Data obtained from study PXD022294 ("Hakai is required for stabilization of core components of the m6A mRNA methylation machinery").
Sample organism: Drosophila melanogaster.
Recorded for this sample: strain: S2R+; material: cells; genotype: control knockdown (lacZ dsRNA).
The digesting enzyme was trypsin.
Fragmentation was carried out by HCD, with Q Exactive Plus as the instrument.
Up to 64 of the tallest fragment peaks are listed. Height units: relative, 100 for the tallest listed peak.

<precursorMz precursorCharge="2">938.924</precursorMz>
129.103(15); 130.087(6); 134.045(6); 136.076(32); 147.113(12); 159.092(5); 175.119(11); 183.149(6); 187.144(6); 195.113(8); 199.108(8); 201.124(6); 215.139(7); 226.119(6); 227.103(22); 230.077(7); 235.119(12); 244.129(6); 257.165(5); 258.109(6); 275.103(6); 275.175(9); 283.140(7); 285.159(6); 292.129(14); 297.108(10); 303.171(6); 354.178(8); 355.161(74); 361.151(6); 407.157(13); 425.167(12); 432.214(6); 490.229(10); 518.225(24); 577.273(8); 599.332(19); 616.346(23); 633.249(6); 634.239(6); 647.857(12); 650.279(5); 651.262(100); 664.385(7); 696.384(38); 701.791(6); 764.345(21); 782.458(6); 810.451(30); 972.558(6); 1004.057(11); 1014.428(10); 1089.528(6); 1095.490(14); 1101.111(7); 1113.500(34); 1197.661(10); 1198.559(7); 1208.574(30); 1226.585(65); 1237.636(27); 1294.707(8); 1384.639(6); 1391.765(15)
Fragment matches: 136.076: Y immonium, 159.092: W immonium, 235.119: b2, 355.161: internal-PEQ, 407.157: y3-NH3, 518.225: internal-PEQY, 650.279: y5, 764.345: b6, 1014.428: b8, 1095.490: b9-H2O, 1113.500: b9, 1208.574: b10-H2O, 1226.585: b10
Interpretation: HPWDDISYVIPEQYN at M+1
Match confidence: tentative, 55%
Could also be: HPWDIDSYVIPEQYN[Deamidated] (doubtful, 15%); HPWDDISYVIPEQYN[Deamidated] (doubtful, 15%)
Measured neutral mass: 1875.833 Da (M+1 peak)